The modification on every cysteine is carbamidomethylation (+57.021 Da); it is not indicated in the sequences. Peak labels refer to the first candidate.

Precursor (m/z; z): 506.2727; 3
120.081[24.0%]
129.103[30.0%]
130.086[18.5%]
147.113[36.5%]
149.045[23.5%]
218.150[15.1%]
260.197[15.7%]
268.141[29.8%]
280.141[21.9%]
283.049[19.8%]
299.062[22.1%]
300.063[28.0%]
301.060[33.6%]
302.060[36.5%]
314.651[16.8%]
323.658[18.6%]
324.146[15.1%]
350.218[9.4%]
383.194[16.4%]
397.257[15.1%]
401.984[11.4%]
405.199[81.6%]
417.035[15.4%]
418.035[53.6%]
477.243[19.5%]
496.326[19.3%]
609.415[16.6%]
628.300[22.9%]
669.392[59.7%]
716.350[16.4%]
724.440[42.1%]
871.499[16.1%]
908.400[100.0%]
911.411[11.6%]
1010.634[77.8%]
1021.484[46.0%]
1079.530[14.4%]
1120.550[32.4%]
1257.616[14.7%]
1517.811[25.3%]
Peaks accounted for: y1 (147.113), y2 (260.197), y3 (397.257), y4 (496.326), y5 (609.415), y6 (724.440), y7 (871.499), b2 (268.141), b3 (405.199), b5++ (280.141), b6++ (323.658), b8 (908.400), b9 (1021.484), b10 (1120.550), b11 (1257.616), y1-H2O (129.103), y1-NH3 (130.086), b6-H2O (628.300), b6-H2O++ (314.651), IVH internal (350.218), immonium F (120.081)
Proposed sequence: [Glu->pyro-Glu]-ERHPGSFDIVHIK - favoured
Precursor neutral mass: 1515.796 Da

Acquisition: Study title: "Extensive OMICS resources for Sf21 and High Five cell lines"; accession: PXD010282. The study's record names Spodoptera frugiperda and Trichoplusia ni. Recorded for this sample: strain: High Five; material: cells; extract: tryptic peptides, high pH reversed-phase prefractionated; method: MaxQuant Andromeda peak list, HCD FTMS. Digestion was done with trypsin. These are deconvoluted peaks, so an ion of higher charge, the precursor included, can appear at its 1+ m/z.